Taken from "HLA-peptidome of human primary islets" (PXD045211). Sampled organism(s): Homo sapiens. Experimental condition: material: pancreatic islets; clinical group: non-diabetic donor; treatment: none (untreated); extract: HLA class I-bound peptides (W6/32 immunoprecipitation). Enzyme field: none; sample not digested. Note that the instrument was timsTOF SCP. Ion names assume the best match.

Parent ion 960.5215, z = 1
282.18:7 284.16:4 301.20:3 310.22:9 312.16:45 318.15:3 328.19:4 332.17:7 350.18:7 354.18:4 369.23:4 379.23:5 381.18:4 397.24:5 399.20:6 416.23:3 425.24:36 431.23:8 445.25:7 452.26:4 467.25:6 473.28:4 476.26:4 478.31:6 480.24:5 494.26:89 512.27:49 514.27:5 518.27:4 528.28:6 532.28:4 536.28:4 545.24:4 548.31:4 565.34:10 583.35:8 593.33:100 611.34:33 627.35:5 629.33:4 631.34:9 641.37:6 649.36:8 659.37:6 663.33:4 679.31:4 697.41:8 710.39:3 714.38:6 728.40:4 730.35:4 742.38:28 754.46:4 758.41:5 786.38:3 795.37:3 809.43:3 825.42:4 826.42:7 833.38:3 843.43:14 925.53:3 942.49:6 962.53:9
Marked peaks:
350.18	y3 +MTV
536.28	y5 +SV
649.36	y6 +L
312.16	b3 +DPV
425.24	b4 +L
512.27	b5 +S
611.34	b6 +V
742.38	b7 +M
843.43	b8 +T
332.17	y3-H2O
431.23	y4-H2O
518.27	y5-H2O
631.34	y6-H2O
494.26	b5-H2O
593.33	b6-H2O
825.42	b8-H2O
284.16	a3
397.24	a4
583.35	a6
714.38	a7
942.49	precursor-H2O
310.22	PVL internal
318.15	SVM internal
627.35	PVLSVM internal
Sequence: DPVLSVMTV (99%)
Modified residues: none | Elemental formula: C42H73N9O14S | Calculated monoisotopic mass: 959.4998 Da | Precursor error: +15.0 ppm | Protein: Stomatin-like protein 1 (STOML1, Q9UBI4) | Species: Homo sapiens